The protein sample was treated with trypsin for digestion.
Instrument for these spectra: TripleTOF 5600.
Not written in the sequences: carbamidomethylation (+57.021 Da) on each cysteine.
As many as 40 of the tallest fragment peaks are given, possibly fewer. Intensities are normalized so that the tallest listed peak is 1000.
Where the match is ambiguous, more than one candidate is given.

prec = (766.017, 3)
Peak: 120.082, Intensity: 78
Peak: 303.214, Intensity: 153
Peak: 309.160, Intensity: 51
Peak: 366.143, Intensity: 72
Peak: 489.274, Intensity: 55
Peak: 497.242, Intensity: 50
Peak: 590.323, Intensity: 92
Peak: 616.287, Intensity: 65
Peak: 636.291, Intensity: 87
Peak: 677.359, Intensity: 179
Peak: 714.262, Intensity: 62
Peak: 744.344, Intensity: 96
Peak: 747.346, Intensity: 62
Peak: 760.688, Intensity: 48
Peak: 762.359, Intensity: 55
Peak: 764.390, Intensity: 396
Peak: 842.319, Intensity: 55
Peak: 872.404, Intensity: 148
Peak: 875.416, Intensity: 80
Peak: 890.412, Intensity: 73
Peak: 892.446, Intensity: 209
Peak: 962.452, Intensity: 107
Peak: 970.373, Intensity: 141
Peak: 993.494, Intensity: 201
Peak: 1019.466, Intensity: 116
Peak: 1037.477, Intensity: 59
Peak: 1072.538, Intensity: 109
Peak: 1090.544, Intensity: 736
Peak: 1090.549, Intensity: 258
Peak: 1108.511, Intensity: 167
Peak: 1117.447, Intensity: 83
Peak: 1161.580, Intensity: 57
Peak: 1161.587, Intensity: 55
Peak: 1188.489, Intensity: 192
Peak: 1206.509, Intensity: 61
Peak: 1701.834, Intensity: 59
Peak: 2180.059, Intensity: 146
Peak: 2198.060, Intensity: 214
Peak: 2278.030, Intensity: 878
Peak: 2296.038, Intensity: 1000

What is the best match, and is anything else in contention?
1. EGS(+79.97)QLHQQFAPTQSSTADRK - high, 99%

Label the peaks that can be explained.
* 303.21 = y(2)
* 489.27 = y(4)
* 590.32 = y(5)
* 677.36 = y(6)
* 764.39 = y(7)
* 892.45 = y(8)
* 993.49 = y(9)
* 1090.55 = y(10)
* 1161.59 = y(11)
* 1701.83 = y(15)
* 1206.51 = b(10)
* 875.42 = y(8)-17
* 1072.54 = y(10)-18
* 714.26 = b(6)-18
* 762.36 = b(7)-98
* 842.32 = b(7)-18
* 890.41 = b(8)-98
* 970.37 = b(8)-18
* 1037.48 = b(9)-98
* 1117.45 = b(9)-18
* 1108.51 = b(10)-98
* 1188.49 = b(10)-18
* 2296.04 = p
* 120.08 = Imm-F

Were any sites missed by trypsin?
1 left uncut: after R19.

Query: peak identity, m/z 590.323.
Peak m/z 590.323 -> y(5): the last 5 residues (TADRK), charge 1+.